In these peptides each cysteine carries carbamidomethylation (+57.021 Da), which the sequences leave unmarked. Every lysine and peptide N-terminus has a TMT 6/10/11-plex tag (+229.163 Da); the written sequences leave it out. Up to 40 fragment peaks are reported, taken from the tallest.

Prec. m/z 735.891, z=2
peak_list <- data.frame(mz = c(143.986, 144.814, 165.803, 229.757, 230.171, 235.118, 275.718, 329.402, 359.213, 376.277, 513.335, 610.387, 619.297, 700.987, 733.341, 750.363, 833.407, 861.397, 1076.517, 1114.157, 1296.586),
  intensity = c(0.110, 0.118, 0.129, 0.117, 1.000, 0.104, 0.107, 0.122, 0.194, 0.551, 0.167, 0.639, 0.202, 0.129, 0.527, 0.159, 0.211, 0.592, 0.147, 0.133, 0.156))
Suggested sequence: EMENQPHK (confidence 99%)
Molecular formula: C57[13C]8H105N15[15N]2O19S
Calculated monoisotopic mass: 1469.7702 Da
Explained intensity: 75%
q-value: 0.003
Source protein: Tyrosine-protein kinase ABL2 (ABL2, P42684)
Taxon: Homo sapiens
Observed mass: 1469.767 Da
Interpreted peaks:
376.277	y1
513.335	y2
610.387	y3
359.213	b1
619.297	b3
733.341	b4
861.397	b5
833.407	a5
235.118	internal PH
230.171	tag ion

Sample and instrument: Sample source (organism): Homo sapiens. Kinobeads competition pull-down with PARP inhibitors (olaparib, talazoparib, niraparib) in a lysate mix of human cell lines and placenta, in a 9-point dose-response with TMT quantification. The aim is to find kinase off-targets of each inhibitor. Conditions of this sample: material: lysate mix of HEK293, K-562, HepG2 cells and placenta; method: kinobeads pull-down, TMT labelled. Peptides were generated by digestion with trypsin.